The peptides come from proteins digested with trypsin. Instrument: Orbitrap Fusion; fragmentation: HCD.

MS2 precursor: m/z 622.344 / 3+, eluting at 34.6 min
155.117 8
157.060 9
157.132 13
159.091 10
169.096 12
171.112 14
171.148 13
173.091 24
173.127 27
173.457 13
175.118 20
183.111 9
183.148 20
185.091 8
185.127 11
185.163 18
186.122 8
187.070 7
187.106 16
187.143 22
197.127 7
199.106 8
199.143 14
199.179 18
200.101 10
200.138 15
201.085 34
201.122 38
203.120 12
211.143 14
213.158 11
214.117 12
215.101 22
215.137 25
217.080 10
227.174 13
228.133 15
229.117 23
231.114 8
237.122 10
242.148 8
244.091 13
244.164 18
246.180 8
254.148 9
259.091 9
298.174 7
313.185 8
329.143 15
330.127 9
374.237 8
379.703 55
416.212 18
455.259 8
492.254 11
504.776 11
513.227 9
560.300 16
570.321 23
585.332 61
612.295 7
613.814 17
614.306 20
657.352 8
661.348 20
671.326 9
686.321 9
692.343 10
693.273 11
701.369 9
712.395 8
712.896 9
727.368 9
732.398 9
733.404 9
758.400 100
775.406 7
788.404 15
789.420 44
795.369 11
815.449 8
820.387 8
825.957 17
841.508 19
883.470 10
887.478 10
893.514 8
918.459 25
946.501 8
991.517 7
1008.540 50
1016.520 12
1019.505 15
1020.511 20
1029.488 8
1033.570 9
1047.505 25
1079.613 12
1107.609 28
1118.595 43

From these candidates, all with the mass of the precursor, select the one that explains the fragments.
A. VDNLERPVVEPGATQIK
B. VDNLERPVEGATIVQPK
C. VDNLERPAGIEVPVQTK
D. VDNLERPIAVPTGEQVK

VDNLERPIAVPTGEQVK, option D.

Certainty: 99%
Annotation:
| m/z | ion |
|---|---|
| 187.106 | a2 |
| 215.101 | b2 |
| 246.180 | y2 |
| 298.174 | internal VPT |
| 329.143 | b3 |
| 374.237 | y3 |
| 379.703 | y7 2+ |
| 504.776 | b9 2+ |
| 513.227 | internal PTGEQ |
| 560.300 | y5 |
| 612.295 | internal PTGEQV |
| 661.348 | y6 |
| 712.395 | y13 2+ |
| 712.896 | y13 2+ 13C |
| 727.368 | b6 |
| 758.400 | y7 |
| 825.957 | y15 2+ |
| 883.470 | y16 2+ |
| 991.517 | b9-NH3 |
| 1008.540 | b9 |
| 1079.613 | a10 |
| 1107.609 | b10 |